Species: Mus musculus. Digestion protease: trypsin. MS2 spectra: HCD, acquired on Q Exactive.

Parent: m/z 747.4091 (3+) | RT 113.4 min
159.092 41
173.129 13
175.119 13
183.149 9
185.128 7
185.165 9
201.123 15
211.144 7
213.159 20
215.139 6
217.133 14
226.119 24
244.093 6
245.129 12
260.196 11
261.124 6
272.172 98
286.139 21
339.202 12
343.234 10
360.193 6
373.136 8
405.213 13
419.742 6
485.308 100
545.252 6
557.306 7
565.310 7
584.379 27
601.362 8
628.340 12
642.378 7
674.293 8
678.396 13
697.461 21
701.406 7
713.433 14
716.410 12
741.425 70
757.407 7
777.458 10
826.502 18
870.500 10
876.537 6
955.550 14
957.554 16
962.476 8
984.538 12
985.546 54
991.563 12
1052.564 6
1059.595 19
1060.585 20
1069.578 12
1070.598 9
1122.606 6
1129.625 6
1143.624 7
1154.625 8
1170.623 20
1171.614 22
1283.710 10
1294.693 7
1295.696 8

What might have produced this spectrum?
1. DTIARALPFWNEEIVPQIK: 0.99

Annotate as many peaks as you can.
159.092 immonium W | 183.149 internal LP-CO | 185.128 internal IA | 185.165 internal IV-CO | 211.144 internal LP | 213.159 internal IV | 215.139 internal TI | 217.133 internal PF-CO | 226.119 internal PQ | 244.093 internal NE | 245.129 internal PF | 260.196 y2 | 339.202 internal PQI | 373.136 internal NEE | 419.742 b8(2+) | 485.308 y4 | 545.252 internal PFWN | 557.306 b5 | 584.379 y5 | 628.340 b6 | 674.293 internal PFWNE | 697.461 y6 | 713.433 a7 | 741.425 b7 | 826.502 y7 | 955.550 y8 | 957.554 a9 | 985.546 b9 | 1052.564 y9-NH3 | 1069.578 y9 | 1143.624 a10 | 1171.614 b10

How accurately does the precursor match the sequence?
The deviation from the calculated m/z of 747.4073 is +2.4 ppm.